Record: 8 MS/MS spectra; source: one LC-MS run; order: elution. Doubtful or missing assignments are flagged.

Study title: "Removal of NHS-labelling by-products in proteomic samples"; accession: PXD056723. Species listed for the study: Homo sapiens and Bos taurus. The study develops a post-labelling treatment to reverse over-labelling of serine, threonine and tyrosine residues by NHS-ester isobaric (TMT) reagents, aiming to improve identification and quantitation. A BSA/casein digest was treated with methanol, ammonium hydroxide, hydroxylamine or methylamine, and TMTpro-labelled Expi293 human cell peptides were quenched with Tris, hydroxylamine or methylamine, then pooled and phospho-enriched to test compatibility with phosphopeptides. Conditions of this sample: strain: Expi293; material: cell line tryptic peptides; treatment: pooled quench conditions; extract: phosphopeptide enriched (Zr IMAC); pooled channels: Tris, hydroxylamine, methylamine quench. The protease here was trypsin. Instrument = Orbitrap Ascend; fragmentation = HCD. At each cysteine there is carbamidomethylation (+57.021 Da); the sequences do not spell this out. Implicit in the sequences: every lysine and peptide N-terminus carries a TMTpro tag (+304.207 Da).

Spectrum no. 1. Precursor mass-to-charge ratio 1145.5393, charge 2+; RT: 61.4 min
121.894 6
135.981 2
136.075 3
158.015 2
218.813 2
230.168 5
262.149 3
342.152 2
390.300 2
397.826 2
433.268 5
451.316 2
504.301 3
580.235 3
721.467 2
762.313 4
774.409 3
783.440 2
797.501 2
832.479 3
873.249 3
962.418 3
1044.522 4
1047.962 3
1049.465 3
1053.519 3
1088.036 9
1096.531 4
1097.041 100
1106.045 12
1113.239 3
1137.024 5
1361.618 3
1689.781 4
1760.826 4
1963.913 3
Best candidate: QASQLS[+79.9663]LESTVGPCGERS (0.80); alternatively QASQLSLES[+79.9663]TVGPCGERS (0.05)
Positional isomers that this scan does not fully resolve.
Identified fragments under the best match:
262.149 → y2
433.268 → b1
504.301 → b2
762.313 → y7
832.479 → b5
962.418 → y9
1049.465 → y10
1096.531 → precursor-H3PO4 2+
1137.024 → precursor-NH3 2+

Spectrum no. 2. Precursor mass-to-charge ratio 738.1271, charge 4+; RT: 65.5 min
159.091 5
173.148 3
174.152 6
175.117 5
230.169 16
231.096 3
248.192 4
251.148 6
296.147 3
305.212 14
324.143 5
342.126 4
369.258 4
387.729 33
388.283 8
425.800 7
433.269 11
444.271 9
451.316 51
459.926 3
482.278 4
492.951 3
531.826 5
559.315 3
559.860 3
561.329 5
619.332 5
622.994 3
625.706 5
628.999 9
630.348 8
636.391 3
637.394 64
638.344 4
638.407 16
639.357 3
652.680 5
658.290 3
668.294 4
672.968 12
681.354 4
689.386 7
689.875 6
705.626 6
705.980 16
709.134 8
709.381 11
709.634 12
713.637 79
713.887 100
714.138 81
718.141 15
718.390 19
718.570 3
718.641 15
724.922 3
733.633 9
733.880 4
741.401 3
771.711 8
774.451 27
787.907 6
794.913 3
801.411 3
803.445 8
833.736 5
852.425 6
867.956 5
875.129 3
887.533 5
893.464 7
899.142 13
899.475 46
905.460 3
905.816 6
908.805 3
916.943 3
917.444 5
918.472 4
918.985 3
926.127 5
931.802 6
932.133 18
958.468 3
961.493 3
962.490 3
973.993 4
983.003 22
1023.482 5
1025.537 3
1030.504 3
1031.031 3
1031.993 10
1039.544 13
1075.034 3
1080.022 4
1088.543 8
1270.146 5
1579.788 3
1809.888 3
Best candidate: QQS[+79.9663]KSNNVEETEIHWK (0.95)
Chemical formula: C107[13C]21H205N28[15N]6O42P | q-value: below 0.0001
Identified fragments:
159.091 → imm. W
231.096 → int ET
251.148 → int IH
296.147 → int HW-CO
305.212 → cleaved tag
324.143 → int HW
387.729 → y3 2+
433.269 → b1
444.271 → y4 2+
451.316 → y1
531.826 → b4-H3PO4 2+
559.315 → y6 2+
561.329 → b2
630.348 → b3-H3PO4
637.394 → y2
681.354 → b6 2+
689.386 → b7-H3PO4 2+
713.637 → precursor-H3PO4 4+
713.887 → precursor-H3PO4 4+ isotope
714.138 → precursor-H3PO4 4+ 2nd isotope
733.633 → precursor-H2O 4+
733.880 → precursor-NH3 4+
741.401 → y13 3+
771.711 → b14 3+
774.451 → y3
787.907 → b8 2+
794.913 → y10 2+
803.445 → b9-H3PO4 2+
833.736 → b15 3+
852.425 → b9 2+
867.956 → b10-H3PO4 2+
887.533 → y4
916.943 → b10 2+
917.444 → b10 2+ isotope
958.468 → b11-H2O 2+
983.003 → b12-H3PO4 2+
1023.482 → b12-NH3 2+
1031.993 → b12 2+
1039.544 → b13-H3PO4 2+
1080.022 → b13-NH3 2+
1088.543 → b13 2+

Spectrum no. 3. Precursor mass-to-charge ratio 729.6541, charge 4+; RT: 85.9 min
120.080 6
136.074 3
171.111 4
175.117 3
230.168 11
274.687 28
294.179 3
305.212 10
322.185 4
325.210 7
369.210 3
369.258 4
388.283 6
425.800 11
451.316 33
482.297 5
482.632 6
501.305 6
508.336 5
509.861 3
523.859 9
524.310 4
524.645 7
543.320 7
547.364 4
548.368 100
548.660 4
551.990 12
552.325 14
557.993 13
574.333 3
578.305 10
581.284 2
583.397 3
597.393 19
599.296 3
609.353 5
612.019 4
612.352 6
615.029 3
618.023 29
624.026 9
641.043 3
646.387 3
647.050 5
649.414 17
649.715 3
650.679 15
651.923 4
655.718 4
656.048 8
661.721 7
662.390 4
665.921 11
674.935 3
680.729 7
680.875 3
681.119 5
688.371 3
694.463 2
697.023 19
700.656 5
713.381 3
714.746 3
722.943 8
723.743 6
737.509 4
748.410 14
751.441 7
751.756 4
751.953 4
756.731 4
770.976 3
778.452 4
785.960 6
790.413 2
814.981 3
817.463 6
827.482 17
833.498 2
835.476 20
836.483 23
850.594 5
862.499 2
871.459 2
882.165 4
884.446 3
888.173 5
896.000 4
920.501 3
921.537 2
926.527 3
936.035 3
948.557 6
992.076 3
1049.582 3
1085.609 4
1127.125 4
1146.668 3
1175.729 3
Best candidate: KIPVFHNGS[+79.9663]TPTLGETPK (0.65); alternatively KIPVFHNGST[+79.9663]PTLGETPK (0.35)
Positional isomers that this scan does not fully resolve.
Identified fragments under the best match:
120.080 → imm. F
171.111 → int LG
274.687 → y2 2+
305.212 → cleaved tag
325.210 → y3 2+
369.210 → int PTLG
369.258 → b1 2+
425.800 → b2 2+
451.316 → y1
482.297 → b7 3+
482.632 → b7 3+ isotope
501.305 → b8 3+
523.859 → b4 2+
548.368 → y2
597.393 → b5 2+
599.296 → int PTLGET
649.414 → y3
665.921 → b6 2+
713.381 → b14 3+
722.943 → b7 2+
737.509 → b1
778.452 → y4
785.960 → b9-H3PO4 2+
817.463 → y5-H2O
835.476 → y5
836.483 → b10-H3PO4 2+
850.594 → b2
948.557 → y6
992.076 → b13-H3PO4 2+

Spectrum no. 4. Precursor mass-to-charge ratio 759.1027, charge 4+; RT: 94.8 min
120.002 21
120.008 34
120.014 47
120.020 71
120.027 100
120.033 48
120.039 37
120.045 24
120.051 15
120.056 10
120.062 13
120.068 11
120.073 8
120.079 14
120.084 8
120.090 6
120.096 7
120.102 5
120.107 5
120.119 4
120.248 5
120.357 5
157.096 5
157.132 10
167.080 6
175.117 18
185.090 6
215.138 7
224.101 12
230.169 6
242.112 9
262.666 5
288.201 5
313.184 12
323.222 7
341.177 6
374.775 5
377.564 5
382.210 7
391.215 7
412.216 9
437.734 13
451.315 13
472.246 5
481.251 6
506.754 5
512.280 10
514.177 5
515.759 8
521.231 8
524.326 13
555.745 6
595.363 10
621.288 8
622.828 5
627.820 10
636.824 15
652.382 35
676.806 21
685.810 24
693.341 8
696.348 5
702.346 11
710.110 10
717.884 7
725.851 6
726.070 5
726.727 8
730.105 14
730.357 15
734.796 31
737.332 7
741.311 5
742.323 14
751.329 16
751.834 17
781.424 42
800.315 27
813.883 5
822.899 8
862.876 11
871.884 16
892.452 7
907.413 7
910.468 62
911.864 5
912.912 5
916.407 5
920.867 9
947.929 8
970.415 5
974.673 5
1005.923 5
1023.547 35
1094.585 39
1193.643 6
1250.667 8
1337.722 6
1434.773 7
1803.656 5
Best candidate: RQESS[+79.9663]S[+79.9663]SLEMPSGVALEEGAHVLR (0.25); alternatively RQESS[+79.9663]SS[+79.9663]LEMPSGVALEEGAHVLR (0.25); alternatively RQES[+79.9663]SS[+79.9663]SLEMPSGVALEEGAHVLR (0.20); alternatively RQES[+79.9663]SSS[+79.9663]LEMPSGVALEEGAHVLR (0.20)
Positional isomers that this scan does not fully resolve.
Identified fragments under the best match:
175.117 → y1
224.101 → int PSG-H2O
242.112 → int PSG
262.666 → y4 2+
288.201 → y2
341.177 → int PSGV
382.210 → y7-H2O 2+
391.215 → y7 2+
412.216 → int PSGVA
437.734 → b5-H3PO4 2+
512.280 → y9 2+
521.231 → b6-H3PO4 2+
524.326 → y4
595.363 → y5
621.288 → b8-H3PO4 2+
652.382 → y6
685.810 → b9-H3PO4 2+
717.884 → y14 2+
734.796 → b9 2+
751.329 → b10-H3PO4 2+
751.834 → b10-H3PO4 2+ isotope
781.424 → y7
800.315 → b10 2+
871.884 → b13-H3PO4 2+
892.452 → y8-H2O
910.468 → y8
911.864 → b13-H2O 2+
920.867 → b13 2+
970.415 → b14 2+
1005.923 → b15 2+
1023.547 → y9
1094.585 → y10
1193.643 → y11
1250.667 → y12
1337.722 → y13
1434.773 → y14

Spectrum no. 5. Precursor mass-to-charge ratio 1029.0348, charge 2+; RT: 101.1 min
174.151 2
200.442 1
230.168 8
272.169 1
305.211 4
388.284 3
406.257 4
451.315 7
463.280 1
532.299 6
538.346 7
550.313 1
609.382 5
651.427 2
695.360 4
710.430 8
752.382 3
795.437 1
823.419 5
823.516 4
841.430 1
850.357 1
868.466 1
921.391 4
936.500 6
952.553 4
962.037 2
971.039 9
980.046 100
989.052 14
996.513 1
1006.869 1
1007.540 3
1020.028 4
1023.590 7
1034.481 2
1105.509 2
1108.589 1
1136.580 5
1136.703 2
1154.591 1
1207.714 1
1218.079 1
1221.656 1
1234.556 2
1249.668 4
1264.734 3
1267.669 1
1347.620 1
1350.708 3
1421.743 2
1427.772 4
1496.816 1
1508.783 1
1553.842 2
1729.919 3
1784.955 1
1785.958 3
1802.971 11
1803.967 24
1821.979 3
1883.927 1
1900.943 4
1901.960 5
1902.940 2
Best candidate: TGS[+79.9663]YGALAEITASK (0.99)
Chemical formula: C75[13C]14H148N17[15N]4O31P
Identified fragments:
305.211 → cleaved tag
406.257 → b1
451.315 → y1
463.280 → b2
532.299 → b3-H3PO4
538.346 → y2
609.382 → y3
695.360 → b4-H3PO4
710.430 → y4
752.382 → b5-H3PO4
823.419 → b6-H3PO4
823.516 → y5
850.357 → b5
921.391 → b6
936.500 → b7-H3PO4
952.553 → y6
980.046 → precursor-H3PO4 2+
1007.540 → b8-H3PO4
1020.028 → precursor-H2O 2+
1023.590 → y7
1034.481 → b7
1105.509 → b8
1136.580 → b9-H3PO4
1207.714 → y9
1234.556 → b9
1249.668 → b10-H3PO4
1264.734 → y10
1347.620 → b10
1350.708 → b11-H3PO4
1421.743 → b12-H3PO4
1427.772 → y11
1496.816 → y12-H3PO4
1508.783 → b13-H3PO4
1553.842 → y13-H3PO4

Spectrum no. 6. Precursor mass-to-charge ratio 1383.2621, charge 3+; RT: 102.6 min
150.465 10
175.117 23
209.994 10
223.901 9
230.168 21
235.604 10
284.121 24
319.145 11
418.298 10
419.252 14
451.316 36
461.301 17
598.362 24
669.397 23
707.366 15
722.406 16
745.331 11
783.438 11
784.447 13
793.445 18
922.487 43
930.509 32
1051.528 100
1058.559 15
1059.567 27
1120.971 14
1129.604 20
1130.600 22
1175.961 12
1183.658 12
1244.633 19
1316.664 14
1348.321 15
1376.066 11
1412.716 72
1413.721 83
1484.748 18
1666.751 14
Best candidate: GVNFAEEPMQS[+79.9663]DSEDGEEEEAAPADAGAFNAPVINR (0.45); alternatively GVNFAEEPMQSDS[+79.9663]EDGEEEEAAPADAGAFNAPVINR (0.45)
Positional isomers that this scan does not fully resolve.
Identified fragments under the best match:
175.117 → y1
284.121 → int PAD
461.301 → b2
598.362 → y5
669.397 → y6
722.406 → b4
783.438 → y7
793.445 → b5
922.487 → b6
930.509 → y8
1051.528 → b7
1058.559 → y10
1129.604 → y11
1130.600 → y11 isotope
1244.633 → y12
1412.716 → y14
1413.721 → y14 isotope

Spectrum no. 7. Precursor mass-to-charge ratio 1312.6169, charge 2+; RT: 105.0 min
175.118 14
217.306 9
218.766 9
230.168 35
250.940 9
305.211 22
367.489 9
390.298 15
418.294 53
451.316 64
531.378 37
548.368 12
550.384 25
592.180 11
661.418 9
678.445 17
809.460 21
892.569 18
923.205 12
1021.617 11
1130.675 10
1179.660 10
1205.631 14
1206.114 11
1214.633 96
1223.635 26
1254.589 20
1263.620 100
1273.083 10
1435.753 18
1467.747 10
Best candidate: IIYDS[+79.9663]DSES[+79.9663]EETLQVK (0.50); alternatively IIYDS[+79.9663]DS[+79.9663]ESEETLQVK (0.45)
Positional isomers that this scan does not fully resolve.
Identified fragments under the best match:
305.211 → cleaved tag
390.298 → a1
418.294 → b1
451.316 → y1
531.378 → b2
550.384 → y2
661.418 → y3-NH3
678.445 → y3
809.460 → b4
892.569 → y5
1021.617 → y6
1263.620 → precursor-H3PO4 2+
1435.753 → y10-H3PO4

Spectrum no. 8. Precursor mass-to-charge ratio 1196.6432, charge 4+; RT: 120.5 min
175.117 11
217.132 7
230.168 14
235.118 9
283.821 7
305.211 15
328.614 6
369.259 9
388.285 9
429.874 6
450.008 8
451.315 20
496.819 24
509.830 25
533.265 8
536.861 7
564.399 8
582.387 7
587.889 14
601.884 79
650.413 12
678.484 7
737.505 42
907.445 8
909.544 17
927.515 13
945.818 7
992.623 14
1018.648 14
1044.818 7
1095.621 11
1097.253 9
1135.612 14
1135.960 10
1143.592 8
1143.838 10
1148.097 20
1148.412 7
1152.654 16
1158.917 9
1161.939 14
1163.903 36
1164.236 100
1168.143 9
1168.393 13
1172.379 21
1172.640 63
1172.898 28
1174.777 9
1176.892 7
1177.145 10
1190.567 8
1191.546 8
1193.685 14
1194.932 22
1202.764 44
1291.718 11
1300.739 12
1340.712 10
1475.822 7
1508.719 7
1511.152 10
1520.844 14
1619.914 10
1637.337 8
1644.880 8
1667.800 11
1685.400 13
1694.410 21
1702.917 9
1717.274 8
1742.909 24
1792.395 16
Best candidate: KPGTPLPPPATSPSS[+79.9663]PRPLS[+79.9663]PVPHVNNVVNAPLSINIPR (0.25); alternatively KPGTPLPPPATS[+79.9663]PSS[+79.9663]PRPLSPVPHVNNVVNAPLSINIPR (0.25); alternatively KPGTPLPPPATS[+79.9663]PSSPRPLS[+79.9663]PVPHVNNVVNAPLSINIPR (0.15); alternatively KPGTPLPPPATSPS[+79.9663]S[+79.9663]PRPLSPVPHVNNVVNAPLSINIPR (0.05)
Positional isomers that this scan does not fully resolve.
Identified fragments under the best match:
175.117 → y1
305.211 → cleaved tag
369.259 → b1 2+
496.819 → b4 2+
601.884 → b6 2+
650.413 → b7 2+
737.505 → b1
909.544 → y8
927.515 → y17 2+
992.623 → b4
1174.777 → a6
1193.685 → y11
1202.764 → b6
1291.718 → y24-H3PO4 2+
1340.712 → y24 2+
1520.844 → y14
1619.914 → y15